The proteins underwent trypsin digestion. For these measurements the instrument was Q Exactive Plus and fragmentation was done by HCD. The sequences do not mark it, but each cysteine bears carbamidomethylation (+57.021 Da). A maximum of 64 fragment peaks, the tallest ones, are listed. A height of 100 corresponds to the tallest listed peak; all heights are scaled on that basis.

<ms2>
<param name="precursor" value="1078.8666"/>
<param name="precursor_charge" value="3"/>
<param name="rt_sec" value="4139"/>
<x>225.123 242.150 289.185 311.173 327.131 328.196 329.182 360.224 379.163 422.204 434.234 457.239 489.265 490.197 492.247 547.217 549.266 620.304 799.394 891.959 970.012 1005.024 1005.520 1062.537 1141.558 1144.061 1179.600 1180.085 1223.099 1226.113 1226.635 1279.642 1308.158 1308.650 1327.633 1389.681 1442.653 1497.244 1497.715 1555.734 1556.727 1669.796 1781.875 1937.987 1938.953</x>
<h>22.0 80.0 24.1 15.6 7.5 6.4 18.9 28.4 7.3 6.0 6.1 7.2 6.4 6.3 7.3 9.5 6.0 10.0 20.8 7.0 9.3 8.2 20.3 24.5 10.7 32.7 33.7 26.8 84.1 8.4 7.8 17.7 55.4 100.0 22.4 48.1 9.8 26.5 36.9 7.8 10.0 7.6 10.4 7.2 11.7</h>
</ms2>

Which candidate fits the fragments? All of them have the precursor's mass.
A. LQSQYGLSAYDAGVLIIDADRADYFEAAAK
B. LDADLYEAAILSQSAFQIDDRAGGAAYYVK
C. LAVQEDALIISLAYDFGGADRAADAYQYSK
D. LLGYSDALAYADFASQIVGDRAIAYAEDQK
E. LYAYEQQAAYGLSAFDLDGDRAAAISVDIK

Which one? A, LQSQYGLSAYDAGVLIIDADRADYFEAAAK. Ion types: b and y; matched: 23 for A, 0 for B, 1 for C, 1 for D and 0 for E.

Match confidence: almost certain
Peak annotations:
1308.650 y25 2+ M+1
1223.099 y23 2+
242.150 b2
1308.158 y25 2+
1389.681 y26 2+
1179.600 y22 2+
1144.061 y21 2+
360.224 y4
1497.244 y28 2+
1062.537 y20 2+
289.185 y3
1327.633 y12
225.123 b2-NH3
799.394 y7
329.182 b3
1279.642 y24 2+
311.173 b3-H2O
1141.558 y10
1781.875 y16
620.304 b5
1556.727 y14 M+1
1442.653 y13
1005.024 y19 2+
1555.734 y14
379.163 int(SQY)
1937.987 y18
457.239 b4
489.265 y5